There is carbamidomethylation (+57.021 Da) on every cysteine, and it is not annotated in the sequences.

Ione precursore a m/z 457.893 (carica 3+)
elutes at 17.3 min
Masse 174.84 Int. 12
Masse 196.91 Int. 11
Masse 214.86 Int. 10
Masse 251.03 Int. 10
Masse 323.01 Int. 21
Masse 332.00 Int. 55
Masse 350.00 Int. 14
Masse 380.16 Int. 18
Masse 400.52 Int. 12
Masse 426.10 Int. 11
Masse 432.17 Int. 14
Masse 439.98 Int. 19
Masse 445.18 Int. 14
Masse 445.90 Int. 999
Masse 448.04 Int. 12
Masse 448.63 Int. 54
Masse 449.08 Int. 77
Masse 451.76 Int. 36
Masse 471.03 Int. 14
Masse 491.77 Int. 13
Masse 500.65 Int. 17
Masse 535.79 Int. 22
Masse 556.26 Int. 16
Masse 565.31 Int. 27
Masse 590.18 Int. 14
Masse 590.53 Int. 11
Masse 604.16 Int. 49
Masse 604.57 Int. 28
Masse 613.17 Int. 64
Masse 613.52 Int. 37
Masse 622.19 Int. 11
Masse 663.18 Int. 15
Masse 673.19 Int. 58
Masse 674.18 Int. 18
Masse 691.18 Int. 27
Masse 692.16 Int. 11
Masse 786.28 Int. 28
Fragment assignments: [(565.31, "y9++"), (535.79, "b9-H2O++")]
Assignment: ELEHAELHEHK - firm, 99%
Chemical formula: C59H90N18O20
Calculated mass: 1370.6579 Da
Matched intensity: 3%
Cleavages seen: 1 of 10
Order not shown by the fragments: E1-L2, E3-K11

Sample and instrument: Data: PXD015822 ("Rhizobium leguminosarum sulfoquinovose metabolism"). The material is from Rhizobium cf. leguminosarum. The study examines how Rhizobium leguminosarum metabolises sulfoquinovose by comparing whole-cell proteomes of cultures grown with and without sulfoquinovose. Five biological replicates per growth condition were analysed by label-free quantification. The sample: material: whole cell lysate; treatment: sulfoquinovose. Peptides were generated by digestion with trypsin. Instrument used: LTQ Orbitrap Elite. Fragmentation used: CID. Fragments were measured at unit resolution, so match them within 0.5 m/z.